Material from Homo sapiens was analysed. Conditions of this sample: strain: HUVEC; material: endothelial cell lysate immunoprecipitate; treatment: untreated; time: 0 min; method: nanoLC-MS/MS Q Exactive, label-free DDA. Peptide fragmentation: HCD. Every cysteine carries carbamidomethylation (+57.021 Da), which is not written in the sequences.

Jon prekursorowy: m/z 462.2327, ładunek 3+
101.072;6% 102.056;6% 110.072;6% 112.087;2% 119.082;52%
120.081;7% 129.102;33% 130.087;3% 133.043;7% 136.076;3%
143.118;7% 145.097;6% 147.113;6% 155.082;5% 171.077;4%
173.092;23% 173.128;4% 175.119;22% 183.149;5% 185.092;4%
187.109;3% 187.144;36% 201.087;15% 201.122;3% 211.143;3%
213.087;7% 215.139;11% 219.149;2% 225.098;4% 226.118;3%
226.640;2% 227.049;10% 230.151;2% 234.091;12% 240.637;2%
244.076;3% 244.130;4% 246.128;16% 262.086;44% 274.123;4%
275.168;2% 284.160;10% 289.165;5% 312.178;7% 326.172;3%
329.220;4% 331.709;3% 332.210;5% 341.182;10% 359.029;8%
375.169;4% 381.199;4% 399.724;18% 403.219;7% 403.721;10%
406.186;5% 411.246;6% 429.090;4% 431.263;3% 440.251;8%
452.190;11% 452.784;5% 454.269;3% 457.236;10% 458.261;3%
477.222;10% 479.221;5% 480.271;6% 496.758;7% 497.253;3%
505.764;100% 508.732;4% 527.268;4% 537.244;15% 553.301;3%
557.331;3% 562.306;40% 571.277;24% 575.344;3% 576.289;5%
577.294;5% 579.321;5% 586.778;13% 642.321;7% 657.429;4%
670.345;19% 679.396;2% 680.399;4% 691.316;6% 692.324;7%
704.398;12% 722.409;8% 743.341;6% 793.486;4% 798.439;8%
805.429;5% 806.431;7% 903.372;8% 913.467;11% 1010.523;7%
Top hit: TCLPDKVCVHR
Certainty: near certain, 99%
Chemical formula: C57H97N19O17S2
Calculated mass: 1383.6751 Da
Matched intensity: 42%
Protein's organism: Homo sapiens
Fragment matches:
110.072 immonium H
112.087 immonium R-NH3
133.043 immonium C(cam)
175.119 y1
234.091 a2
244.076 b2-H2O
262.086 b2
312.178 y2
326.172 internal LPD
341.182 internal PDK
375.169 b3
399.724 y6²⁺
411.246 y3
440.251 internal PDKV
454.269 internal LPDK
457.236 y7²⁺
496.758 y8-H2O²⁺
497.253 y8-NH3²⁺
505.764 y8²⁺
553.301 y9-H2O²⁺
562.306 y9²⁺
571.277 y4
642.321 y10²⁺
670.345 y5
798.439 y6
913.467 y7
1010.523 y8